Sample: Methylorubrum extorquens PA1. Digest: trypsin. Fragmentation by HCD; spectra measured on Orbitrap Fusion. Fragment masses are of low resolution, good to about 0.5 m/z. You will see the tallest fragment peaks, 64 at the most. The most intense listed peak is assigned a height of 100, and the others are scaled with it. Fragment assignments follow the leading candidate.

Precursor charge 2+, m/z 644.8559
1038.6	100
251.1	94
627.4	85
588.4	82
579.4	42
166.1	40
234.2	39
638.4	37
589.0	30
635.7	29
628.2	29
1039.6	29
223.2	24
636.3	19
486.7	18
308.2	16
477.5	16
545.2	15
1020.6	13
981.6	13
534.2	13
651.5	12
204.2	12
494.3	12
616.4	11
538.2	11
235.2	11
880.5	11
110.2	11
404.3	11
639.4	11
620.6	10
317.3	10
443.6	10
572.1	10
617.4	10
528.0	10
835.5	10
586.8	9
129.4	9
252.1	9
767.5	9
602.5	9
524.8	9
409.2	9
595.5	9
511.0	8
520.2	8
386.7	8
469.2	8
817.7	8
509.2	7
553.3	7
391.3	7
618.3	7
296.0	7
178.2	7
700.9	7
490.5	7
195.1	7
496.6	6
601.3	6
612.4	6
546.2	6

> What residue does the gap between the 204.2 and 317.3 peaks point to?
The residue matching the gap of 113.1 is leucine or isoleucine (L/I), residue mass 113.1.

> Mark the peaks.
y2+ +GK (204.2) | y3+ +I (317.3) | y4+ +S (404.3) | y6+ +PH (638.4) | y7+ +E (767.5) | y8+ +L (880.5) | y9+ +T (981.6) | y10+ +G (1038.6) | y11++ +H (588.4) | b2+ +IH (251.1) | b3+ +G (308.2) | b4+ +T (409.2) | b6+ +LE (651.5) | y10-H2O+ (1020.6) | y11-H2O++ (579.4) | b4-H2O+ (391.3) | a2+ (223.2) | a5+ (494.3) | Imm-H (110.2) | y6+ isotope (639.4) | y10+ isotope (1039.6)

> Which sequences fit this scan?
{"IHGTLEPHSIGK": "firm"}